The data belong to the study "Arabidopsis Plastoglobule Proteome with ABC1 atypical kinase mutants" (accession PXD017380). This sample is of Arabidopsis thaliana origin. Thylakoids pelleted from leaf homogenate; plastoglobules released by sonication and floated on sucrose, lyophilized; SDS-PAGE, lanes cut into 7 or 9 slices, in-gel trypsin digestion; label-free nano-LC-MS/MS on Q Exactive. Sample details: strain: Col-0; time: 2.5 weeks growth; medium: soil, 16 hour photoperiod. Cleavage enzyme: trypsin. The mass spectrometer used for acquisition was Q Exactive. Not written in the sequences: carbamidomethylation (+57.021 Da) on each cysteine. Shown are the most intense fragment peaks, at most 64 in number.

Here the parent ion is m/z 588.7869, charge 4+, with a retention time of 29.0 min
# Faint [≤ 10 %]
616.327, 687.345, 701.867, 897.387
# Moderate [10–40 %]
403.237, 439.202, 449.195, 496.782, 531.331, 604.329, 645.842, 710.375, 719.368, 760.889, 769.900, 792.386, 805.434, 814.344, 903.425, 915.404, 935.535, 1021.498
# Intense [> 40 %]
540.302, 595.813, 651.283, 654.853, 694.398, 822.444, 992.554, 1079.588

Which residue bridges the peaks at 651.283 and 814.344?
The spacing comes out at 163.061. That corresponds to tyrosine (Y), residue mass 163.063.

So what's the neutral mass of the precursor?
That works out to 2351.118 Da: (m/z − 1.00728) × 4.

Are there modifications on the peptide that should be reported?
Yes. To be listed: oxidation on M1.

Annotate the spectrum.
[(403.237, "y3"), (439.202, "b3"), (449.195, "b7-H2O²⁺"), (496.782, "y8²⁺"), (531.331, "y4"), (540.302, "y9²⁺"), (595.813, "y10-NH3²⁺"), (604.329, "y10²⁺"), (645.842, "y11-H2O²⁺"), (651.283, "b5"), (654.853, "y11²⁺"), (694.398, "y5"), (710.375, "y12-H2O²⁺"), (719.368, "y12²⁺"), (760.889, "y13-H2O²⁺"), (769.900, "y13²⁺"), (805.434, "y6-NH3"), (814.344, "b6"), (822.444, "y6"), (897.387, "b7-H2O"), (915.404, "b7"), (935.535, "y7"), (992.554, "y8"), (1079.588, "y9")]

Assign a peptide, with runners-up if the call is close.
M(ox)KYPDYTETQSGLQYKDLR (99%)

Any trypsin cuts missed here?
2 left uncut: after K2 and K16.

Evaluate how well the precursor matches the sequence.
Expected m/z 588.7849; deviation +3.5 ppm.

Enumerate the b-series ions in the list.
b3, b5, b6 and b7.

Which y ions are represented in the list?
y3, y4, y5, y6, y7, y8, y9, y10, y11, y12 and y13.